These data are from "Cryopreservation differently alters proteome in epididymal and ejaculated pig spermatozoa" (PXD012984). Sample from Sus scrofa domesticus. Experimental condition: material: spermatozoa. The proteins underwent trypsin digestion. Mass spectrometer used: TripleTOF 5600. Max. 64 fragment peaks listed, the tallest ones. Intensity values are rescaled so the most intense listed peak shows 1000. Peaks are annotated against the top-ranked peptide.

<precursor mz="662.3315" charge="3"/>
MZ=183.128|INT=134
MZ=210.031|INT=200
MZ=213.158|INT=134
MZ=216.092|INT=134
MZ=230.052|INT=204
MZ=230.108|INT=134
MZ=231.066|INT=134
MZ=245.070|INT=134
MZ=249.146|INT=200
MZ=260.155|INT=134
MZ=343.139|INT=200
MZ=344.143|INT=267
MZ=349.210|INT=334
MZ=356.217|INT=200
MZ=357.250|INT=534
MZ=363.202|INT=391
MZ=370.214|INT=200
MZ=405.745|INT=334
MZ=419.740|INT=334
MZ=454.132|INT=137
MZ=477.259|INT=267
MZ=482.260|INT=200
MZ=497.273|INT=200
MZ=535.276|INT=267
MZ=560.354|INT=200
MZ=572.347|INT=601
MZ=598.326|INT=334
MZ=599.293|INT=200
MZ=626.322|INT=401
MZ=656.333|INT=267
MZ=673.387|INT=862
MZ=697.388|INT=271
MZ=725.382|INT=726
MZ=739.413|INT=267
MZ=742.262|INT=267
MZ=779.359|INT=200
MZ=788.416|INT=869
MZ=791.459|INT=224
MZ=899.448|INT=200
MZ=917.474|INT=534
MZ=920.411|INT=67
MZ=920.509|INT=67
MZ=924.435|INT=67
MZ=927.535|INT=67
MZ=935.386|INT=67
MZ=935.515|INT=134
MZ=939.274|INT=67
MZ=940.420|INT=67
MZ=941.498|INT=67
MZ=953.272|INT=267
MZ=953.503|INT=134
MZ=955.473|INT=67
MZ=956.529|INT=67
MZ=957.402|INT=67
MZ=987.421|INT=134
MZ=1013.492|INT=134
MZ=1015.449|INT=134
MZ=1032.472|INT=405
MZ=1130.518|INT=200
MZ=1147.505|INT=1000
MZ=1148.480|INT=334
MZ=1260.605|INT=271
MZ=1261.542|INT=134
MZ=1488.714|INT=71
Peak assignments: {"y3": 357.250, "y6": 572.347, "y7": 673.387, "y8": 788.416, "y9": 917.474, "y10": 1032.472, "y11": 1147.505, "y12": 1260.605, "y14": 1488.714, "b4++": 249.146, "b5": 626.322, "b6": 725.382, "b6++": 363.202, "b7++": 419.740, "b8": 953.503, "b8++": 477.259, "b10++": 599.293, "b14++": 779.359, "y9-H2O": 899.448, "y10-NH3": 1015.449, "precursor-H2O+++": 656.333, "VL internal": 213.158}
Suggested sequence: RKPDEVLDDEDTGSAPLK (almost certain, 99%)
Modifications: none
Bond coverage: 11 of 17
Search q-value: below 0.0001
Protein match: Basigin (BSG, A0A0B8RT65)
Residues: 233-250
Species: Sus scrofa
Residues the ladder does not order: R1-D4, G13-S14, P16-K18